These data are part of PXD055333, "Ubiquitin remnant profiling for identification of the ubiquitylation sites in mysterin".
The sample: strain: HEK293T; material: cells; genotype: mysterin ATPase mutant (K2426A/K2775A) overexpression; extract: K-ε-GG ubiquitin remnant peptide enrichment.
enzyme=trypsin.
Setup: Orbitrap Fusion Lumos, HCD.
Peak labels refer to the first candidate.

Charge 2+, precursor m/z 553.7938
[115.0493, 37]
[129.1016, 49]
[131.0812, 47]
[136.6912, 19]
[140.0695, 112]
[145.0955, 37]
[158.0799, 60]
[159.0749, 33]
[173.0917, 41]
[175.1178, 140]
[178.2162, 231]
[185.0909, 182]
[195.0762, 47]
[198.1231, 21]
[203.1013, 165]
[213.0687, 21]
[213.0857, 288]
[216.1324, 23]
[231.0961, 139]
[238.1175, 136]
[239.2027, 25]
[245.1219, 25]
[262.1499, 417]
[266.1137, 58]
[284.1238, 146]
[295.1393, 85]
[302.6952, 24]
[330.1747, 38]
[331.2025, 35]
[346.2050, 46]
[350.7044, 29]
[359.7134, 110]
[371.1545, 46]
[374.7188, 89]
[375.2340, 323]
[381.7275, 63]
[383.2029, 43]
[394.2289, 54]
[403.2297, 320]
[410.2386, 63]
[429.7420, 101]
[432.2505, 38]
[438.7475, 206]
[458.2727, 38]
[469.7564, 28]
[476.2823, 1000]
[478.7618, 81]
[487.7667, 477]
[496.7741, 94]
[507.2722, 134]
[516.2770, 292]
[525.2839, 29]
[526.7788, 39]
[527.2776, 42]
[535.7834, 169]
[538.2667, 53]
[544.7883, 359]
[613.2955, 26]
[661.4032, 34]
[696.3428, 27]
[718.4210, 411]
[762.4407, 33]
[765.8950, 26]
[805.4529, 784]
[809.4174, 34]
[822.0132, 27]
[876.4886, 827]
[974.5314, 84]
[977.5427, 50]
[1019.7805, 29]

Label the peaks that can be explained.
- 175.1178: y1 +R
- 262.1499: y2 +S
- 375.2340: y3 +L
- 476.2823: y4 +T
- 718.4210: y5 +K[GG]
- 359.7134: y5++
- 805.4529: y6 +S
- 403.2297: y6++
- 876.4886: y7 +A
- 438.7475: y7++
- 977.5427: y8 +T
- 231.0961: b2 +ET
- 245.1219: y2-NH3
- 458.2727: y4-H2O
- 350.7044: y5-H2O++
- 394.2289: y6-H2O++
- 429.7420: y7-H2O++
- 213.0857: b2-H2O
- 284.1238: b3-H2O
- 371.1545: b4-H2O
- 613.2955: b5-H2O
- 203.1013: a2
- 544.7883: p-H2O++
- 131.0812: internal AS-CO
- 145.0955: internal TA-CO
- 159.0749: internal AS
- 173.0917: internal TA
- 330.1747: internal SK[GG]

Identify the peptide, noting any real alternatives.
{"ETASK[GG]TLSR": "almost certain, 99%"}

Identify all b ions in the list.
b2.

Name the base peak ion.
mz=476.2823; ion=y4; description=the last 4 residues (TLSR), charge 1+

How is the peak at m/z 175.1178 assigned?
Identity of m/z 175.1178: y1 - the last residue (R), charge 1+.